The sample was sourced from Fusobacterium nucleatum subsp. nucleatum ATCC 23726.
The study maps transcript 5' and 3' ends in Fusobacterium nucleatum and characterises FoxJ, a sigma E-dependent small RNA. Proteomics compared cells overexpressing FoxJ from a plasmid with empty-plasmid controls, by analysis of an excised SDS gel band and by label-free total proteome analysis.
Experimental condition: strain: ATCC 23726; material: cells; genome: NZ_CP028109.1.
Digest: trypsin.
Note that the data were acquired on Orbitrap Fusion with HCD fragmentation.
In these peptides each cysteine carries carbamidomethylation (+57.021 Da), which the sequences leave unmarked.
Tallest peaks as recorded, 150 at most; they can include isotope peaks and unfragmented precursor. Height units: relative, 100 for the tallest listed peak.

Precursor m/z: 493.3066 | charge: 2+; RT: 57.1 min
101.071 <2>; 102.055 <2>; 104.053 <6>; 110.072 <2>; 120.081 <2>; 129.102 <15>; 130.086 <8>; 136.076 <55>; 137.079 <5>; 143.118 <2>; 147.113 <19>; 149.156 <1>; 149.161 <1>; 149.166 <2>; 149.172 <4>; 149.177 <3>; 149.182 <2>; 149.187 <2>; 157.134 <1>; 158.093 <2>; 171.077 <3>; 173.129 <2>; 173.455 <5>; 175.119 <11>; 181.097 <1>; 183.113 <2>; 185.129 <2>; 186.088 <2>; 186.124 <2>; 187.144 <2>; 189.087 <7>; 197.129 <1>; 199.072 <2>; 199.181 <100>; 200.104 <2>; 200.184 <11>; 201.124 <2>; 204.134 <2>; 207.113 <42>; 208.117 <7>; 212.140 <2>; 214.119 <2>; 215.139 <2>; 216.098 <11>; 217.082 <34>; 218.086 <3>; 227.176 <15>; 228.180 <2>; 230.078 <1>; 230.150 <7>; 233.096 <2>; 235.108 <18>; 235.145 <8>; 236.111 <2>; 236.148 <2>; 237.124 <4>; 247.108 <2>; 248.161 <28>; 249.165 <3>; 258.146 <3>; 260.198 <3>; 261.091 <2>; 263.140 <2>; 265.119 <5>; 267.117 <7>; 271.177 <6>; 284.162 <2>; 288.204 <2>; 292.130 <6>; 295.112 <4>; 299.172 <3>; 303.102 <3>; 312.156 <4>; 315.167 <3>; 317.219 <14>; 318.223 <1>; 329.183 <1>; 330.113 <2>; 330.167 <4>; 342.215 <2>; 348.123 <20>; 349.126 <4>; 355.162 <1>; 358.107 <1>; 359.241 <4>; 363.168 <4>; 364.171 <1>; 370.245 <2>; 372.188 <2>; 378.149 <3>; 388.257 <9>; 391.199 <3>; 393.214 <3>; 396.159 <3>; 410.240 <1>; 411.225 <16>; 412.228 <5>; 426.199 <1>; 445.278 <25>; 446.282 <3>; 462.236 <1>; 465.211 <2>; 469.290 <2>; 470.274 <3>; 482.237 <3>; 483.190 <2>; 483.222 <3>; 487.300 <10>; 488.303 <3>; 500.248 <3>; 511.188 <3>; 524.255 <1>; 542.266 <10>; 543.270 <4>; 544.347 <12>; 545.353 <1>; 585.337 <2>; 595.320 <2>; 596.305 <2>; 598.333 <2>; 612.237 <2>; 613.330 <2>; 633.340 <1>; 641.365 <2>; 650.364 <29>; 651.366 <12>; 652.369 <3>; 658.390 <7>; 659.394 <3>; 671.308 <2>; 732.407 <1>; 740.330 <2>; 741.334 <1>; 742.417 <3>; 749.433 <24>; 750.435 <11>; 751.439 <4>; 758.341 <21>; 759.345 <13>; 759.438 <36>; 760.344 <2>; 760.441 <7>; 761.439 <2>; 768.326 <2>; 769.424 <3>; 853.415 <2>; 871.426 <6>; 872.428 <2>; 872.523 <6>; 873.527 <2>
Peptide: IITNVGAGLK (prob. 0.99)
Modified residues: none | Elemental formula: C44H80N12O13 | Calculated mass: 984.5968 Da | Bonds covered: 9 of 9 | Taxon: Fusobacterium nucleatum | Neutral mass: 984.599 Da
Fragment annotation:
147.113: y(1)
260.198: y(2)
317.219: y(3)
388.257: y(4)
445.278: y(5)
544.347: y(6)
658.390: y(7)
759.438: y(8)
872.523: y(9)
227.176: b(2)
129.102: y(1)-H2O
130.086: y(1)-NH3
370.245: y(4)-H2O
641.365: y(7)-NH3
742.417: y(8)-NH3
199.181: a(2)
186.088: GAG internal
299.172: GAGL internal
315.167: TNV internal
329.183: ITN internal
372.188: TNVG internal
200.184: a(2) isotope
228.180: b(2) isotope
318.223: y(3) isotope
446.282: y(5) isotope
545.353: y(6) isotope
659.394: y(7) isotope
760.441: y(8) isotope
761.439: y(8) 2nd isotope
873.527: y(9) isotope
Likely co-fragmented peptide: LLSEMYTK (2+), giving y(2) 248.161, y(3) 411.225, y(4) 542.266, y(5) 671.308, y(6) 758.341, y(7) 871.426